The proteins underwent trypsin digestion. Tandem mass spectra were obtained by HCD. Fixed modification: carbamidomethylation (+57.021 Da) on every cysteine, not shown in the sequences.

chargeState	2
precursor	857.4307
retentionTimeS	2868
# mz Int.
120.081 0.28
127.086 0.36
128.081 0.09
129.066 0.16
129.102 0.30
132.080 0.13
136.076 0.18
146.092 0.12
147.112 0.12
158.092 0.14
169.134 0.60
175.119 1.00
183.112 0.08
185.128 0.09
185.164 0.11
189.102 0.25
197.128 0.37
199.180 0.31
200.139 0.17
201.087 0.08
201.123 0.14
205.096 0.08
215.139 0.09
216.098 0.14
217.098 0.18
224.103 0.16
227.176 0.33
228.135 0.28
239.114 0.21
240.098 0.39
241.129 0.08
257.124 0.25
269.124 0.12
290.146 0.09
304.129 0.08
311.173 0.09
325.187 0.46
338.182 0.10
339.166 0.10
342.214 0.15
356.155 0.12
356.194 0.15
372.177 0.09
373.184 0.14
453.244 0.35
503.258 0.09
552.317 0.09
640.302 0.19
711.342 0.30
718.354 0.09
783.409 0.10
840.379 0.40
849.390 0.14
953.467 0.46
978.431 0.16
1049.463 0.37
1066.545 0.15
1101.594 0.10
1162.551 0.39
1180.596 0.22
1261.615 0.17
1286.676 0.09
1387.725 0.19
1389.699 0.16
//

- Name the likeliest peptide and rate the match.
  PVQQVIAEMTNGGVDR
Confidence: 90%
Other possibilities: PVQQVLAEMTNGGVDR, 5%
I/L variants: identical fragment masses.

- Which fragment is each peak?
  y1 (175.12); y2 (290.15); y5 (503.26); y7 (718.35); y8 (849.39); y9 (978.43); y10 (1049.46); y11 (1162.55); y12 (1261.62); b2 (197.13); b3 (325.19); b4 (453.24); b5 (552.32); y1-17 (158.09); a2 (169.13); internal-VQQ (356.19)

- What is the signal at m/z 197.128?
  That's b2 at m/z 197.128, in other words the first 2 residues (PV), charge 1+.